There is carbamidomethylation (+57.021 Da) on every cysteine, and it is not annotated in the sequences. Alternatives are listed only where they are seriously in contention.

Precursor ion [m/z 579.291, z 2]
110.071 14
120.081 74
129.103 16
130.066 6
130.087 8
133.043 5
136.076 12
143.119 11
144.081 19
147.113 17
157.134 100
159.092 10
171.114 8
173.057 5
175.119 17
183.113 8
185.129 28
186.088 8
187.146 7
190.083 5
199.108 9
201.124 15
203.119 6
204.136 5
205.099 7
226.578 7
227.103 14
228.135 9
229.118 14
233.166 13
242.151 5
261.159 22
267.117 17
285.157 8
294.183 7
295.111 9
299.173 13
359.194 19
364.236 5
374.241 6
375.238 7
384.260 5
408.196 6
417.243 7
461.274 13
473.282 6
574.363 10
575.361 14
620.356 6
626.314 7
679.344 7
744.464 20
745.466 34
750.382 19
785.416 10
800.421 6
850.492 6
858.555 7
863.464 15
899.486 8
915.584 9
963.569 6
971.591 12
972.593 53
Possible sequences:
- M(+15.99)FLAEIFDR [99%]
Molecular formula: C53H80N12O15S
Theoretical neutral mass: 1156.5587 Da
Share of listed intensity explained: 19%
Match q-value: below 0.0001
Observed mass: 1156.567 Da
Stretches of unproven order: M1-F2, E5-D8
Identified fragments:
immonium F: 120.08
y1: 175.12
a2: 267.12
b2: 295.11
b3: 408.20
y5: 679.34
y6: 750.38
y7: 863.46
Probably co-isolated: ALGGLGILSLGGK, charge 2, m/z 578.36; its peaks: y1 147.11, b2 185.13, y2 204.14, b3 242.15, y3 261.16, b4 299.17, y4 374.24, y5 461.27, y8 744.46, y11 971.59

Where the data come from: The sample analysed here came from Arabidopsis thaliana. Conditions of this sample: strain: Col-0; genotype: wild type; treatment: 15N metabolic labelling. Protease for the digest: trypsin. Acquisition details: instrument Orbitrap Exploris 240, fragmentation HCD.